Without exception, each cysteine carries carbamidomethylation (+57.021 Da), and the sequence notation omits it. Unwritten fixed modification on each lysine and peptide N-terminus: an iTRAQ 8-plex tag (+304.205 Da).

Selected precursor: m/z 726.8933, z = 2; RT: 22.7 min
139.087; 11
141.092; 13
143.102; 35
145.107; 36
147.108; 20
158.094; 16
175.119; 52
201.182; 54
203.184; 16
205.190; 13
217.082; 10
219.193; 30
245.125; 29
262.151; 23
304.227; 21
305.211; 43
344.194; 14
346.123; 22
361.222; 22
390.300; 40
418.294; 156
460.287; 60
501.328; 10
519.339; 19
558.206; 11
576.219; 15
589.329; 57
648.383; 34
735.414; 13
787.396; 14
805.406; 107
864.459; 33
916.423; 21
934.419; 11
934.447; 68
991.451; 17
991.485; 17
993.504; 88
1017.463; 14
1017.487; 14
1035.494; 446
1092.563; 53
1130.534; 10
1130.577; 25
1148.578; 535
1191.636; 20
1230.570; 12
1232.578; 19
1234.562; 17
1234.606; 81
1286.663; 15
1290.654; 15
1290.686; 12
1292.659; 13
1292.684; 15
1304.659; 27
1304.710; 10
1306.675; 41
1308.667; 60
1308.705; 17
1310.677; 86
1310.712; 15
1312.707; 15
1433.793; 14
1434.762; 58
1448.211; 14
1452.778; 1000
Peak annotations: {"175.119": "y1", "262.151": "y2", "361.222": "y3", "460.287": "y4", "589.329": "y5", "805.406": "y7", "934.447": "y8", "1035.494": "y9", "418.294": "b1", "519.339": "b2", "648.383": "b3", "735.414": "b4", "864.459": "b5", "993.504": "b6", "1092.563": "b7", "1191.636": "b8", "158.094": "y1-NH3", "245.125": "y2-NH3", "344.194": "y3-NH3", "787.396": "y7-H2O", "916.423": "y8-H2O", "1017.487": "y9-H2O", "501.328": "b2-H2O", "390.300": "a1", "1452.778": "p", "346.123": "int(ESE)", "305.211": "intact tag"}
Potential peptides:
  ITESEEVVSR [very high]
Chemical formula: C54[13C]7H105N16[15N]O23; Calculated mass: 1451.7774 Da; Error: -3.7 ppm; Explained intensity: 63%; Bond coverage: 9 of 9; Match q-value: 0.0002; Organism: Mus musculus; Precursor neutral mass: 1451.772 Da; Order taken from the database: none

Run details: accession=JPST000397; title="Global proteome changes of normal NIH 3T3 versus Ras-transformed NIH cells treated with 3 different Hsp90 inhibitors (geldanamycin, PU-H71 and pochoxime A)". This one is from Mus musculus. Sample conditions: material: cultured fibroblast cells; time: 24 h treatment; medium: DMEM with 10% fetal bovine serum; mixed in run: normal NIH-3T3 and Ras-transformed NIH-3T3 cells treated with vehicle (DMSO), geldanamycin, PU-H71 or pochoxime A. Peptides were generated by digestion with trypsin. The experiment used TripleTOF 5600 as its mass spectrometer.